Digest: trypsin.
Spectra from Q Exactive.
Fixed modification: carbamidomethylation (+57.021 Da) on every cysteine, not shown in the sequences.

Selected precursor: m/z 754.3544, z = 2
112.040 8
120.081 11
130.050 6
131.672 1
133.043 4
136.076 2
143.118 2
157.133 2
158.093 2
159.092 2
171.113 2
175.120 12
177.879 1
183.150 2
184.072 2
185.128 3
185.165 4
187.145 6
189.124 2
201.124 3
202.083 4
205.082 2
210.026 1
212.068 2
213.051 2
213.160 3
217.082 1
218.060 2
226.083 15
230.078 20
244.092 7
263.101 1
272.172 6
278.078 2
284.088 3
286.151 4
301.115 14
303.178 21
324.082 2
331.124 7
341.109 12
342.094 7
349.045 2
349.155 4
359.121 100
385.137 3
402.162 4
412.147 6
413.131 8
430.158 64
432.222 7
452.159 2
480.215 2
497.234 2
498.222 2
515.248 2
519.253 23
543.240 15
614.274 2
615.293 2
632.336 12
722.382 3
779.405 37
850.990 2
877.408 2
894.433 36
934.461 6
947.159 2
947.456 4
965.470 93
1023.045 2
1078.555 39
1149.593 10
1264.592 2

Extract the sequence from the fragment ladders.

The precursor's neutral mass is 1506.694 Da, given m/z 754.3544 and charge 2+.

y series, C-terminal end first, starting from the mass of water plus a proton (19.018):
y1 175.120: +156.102 = R
y2 303.178: +128.058 = Q
y3 432.222: +129.044 = E
y4 519.253: +87.031 = S
y5 632.336: +113.083 = L/I
y6 779.405: +147.069 = F
y7 894.433: +115.028 = D
y8 965.470: +71.037 = A
y9 1078.555: +113.085 = L/I
y10 1149.593: +71.038 = A
Between the last y ion and the whole peptide (MH+): 358.11 = a gap that this step does not resolve

b series, reading in from the N-terminus, initial value a proton (1.007):
b1 130.050: +129.043 = a mass that would fit E
b2 244.092: +114.042 = N
b3 359.121: +115.029 = D
b4 430.158: +71.037 = A
b5 543.240: +113.082 = L/I
b6 614.274: +71.034 = A

The steps fix [129.043 Da]NDALADFLSEQR, where a mass stands for residues that they leave open. L is written for L/I.

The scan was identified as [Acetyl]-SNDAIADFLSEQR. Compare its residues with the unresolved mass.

[Acetyl]-S weighs 129.043, for the gap of 129.043.
The peptide's calculated mass is 1506.695 Da.

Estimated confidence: very strong
Peak labels: 175.120 y1 | 303.178 y2 | 432.222 y3 | 519.253 y4 | 632.336 y5 | 779.405 y6 | 894.433 y7 | 965.470 y8 | 1078.555 y9 | 1149.593 y10 | 130.050 b1 | 244.092 b2 | 359.121 b3 | 430.158 b4 | 543.240 b5 | 614.274 b6 | 158.093 y1-NH3 | 286.151 y2-NH3 | 877.408 y7-NH3 | 947.456 y8-H2O | 226.083 b2-H2O | 341.109 b3-H2O | 342.094 b3-NH3 | 412.147 b4-H2O | 413.131 b4-NH3 | 331.124 a3 | 402.162 a4 | 515.248 a5 | 157.133 int AI-CO | 185.128 int AI | 201.124 int LS | 202.083 int ND-CO | 217.082 int SE | 230.078 int ND | 301.115 int NDA | 120.081 imm. F